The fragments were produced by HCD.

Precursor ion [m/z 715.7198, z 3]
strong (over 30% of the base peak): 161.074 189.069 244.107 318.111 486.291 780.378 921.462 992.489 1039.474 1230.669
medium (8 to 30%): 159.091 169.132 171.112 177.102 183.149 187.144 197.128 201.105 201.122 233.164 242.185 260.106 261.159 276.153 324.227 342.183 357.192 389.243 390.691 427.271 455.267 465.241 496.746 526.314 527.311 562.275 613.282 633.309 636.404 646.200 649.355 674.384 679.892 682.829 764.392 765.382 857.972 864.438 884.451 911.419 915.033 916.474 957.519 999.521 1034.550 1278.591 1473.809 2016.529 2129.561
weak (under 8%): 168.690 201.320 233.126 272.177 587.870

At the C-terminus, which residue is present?
Lysine (K)

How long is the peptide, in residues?
A total of 19 residues.

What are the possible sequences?
GMEIGWLKPVIGSQYPLEK
Conf.: firm, 99%

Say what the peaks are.
y11 1230.669
y4 486.291
b2 189.069
b3 318.111
a2 161.074
y8 921.462
y15^2 857.972
y9 1034.550
y7 864.438
y5 649.355
y12^2 679.892
internal IGW 357.192
Imm-W 159.091
y3 389.243
y2 276.153